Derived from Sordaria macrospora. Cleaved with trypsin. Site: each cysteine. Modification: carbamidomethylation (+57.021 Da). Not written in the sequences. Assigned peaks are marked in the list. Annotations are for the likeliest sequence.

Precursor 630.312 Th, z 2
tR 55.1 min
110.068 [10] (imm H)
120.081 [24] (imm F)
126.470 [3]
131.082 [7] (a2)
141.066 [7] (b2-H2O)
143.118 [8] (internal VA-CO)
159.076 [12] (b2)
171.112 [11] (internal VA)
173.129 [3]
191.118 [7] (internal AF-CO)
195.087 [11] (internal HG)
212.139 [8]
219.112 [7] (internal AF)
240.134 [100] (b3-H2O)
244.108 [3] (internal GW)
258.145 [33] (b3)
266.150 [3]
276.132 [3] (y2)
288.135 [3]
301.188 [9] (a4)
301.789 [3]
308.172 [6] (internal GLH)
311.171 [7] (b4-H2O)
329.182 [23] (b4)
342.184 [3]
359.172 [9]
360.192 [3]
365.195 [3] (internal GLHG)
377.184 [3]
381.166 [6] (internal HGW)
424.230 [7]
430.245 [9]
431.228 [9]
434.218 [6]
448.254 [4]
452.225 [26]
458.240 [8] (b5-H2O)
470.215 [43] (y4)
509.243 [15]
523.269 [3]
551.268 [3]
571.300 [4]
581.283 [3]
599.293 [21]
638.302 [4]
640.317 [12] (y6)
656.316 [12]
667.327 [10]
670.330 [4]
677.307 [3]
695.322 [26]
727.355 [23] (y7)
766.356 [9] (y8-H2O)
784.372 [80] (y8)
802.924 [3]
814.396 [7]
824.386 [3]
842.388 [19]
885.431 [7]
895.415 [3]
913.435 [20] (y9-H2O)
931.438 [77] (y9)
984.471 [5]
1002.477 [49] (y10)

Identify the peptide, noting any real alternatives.
GTVAFGSGLHGWA, 99%

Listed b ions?
b2, b3 and b4.

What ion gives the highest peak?
m/z: 240.134 | Ion: b3-H2O | Description: the first 3 residues (GTV), charge 1+ after loss of water